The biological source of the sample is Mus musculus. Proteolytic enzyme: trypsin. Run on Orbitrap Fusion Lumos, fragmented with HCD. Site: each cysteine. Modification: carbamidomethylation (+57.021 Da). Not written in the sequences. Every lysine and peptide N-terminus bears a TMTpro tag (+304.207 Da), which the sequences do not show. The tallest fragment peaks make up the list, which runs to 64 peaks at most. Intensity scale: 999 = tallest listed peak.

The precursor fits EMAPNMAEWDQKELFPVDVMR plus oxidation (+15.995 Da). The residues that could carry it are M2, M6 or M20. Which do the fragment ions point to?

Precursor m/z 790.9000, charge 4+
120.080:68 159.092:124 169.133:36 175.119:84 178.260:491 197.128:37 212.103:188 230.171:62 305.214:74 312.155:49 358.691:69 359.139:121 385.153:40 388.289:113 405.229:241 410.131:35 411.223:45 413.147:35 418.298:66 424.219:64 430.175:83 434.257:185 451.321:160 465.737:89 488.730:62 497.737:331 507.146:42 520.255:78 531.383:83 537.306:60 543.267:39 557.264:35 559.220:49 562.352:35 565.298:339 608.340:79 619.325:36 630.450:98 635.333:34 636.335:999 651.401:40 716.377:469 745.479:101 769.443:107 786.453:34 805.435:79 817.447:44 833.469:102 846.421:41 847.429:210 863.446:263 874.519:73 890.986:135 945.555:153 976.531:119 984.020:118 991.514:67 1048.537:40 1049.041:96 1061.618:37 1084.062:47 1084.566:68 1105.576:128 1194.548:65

The ions b2 at 565.298, b3 at 636.335 and b5 at 847.429 fit M6 and not M2. Fits M6, not M20: y3 at 405.229, y6 at 716.377 and y7 at 863.446. EMAPNM[Oxidation]AEWDQKELFPVDVMR, with M6 as the site.

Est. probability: 99%
Explained peaks: {"y1": 175.119, "y3": 405.229, "y4": 520.255, "y5": 619.325, "y6": 716.377, "y6++": 358.691, "y7": 863.446, "y8": 976.531, "y9": 1105.576, "y10++": 769.443, "y11++": 833.469, "y12++": 890.986, "y13++": 984.020, "y14++": 1048.537, "y15++": 1084.062, "b1": 434.257, "b2": 565.298, "b3": 636.335, "b5": 847.429, "b8": 1194.548, "y7-NH3": 846.421, "a2": 537.306, "a3": 608.340, "internal-PV-CO": 169.133, "internal-PV": 197.128, "internal-PN": 212.103, "internal-PVD": 312.155, "internal-PNM[Oxidation]": 359.139, "internal-PVDV": 411.223, "internal-WDQ": 430.175, "internal-PNM[Oxidation]AE": 559.220, "internal-KE": 562.352, "internal-DQKE": 805.435, "F immonium": 120.080, "W immonium": 159.092, "cleaved tag": 305.214, "y14++ M+1": 1049.041, "y15++ M+1": 1084.566}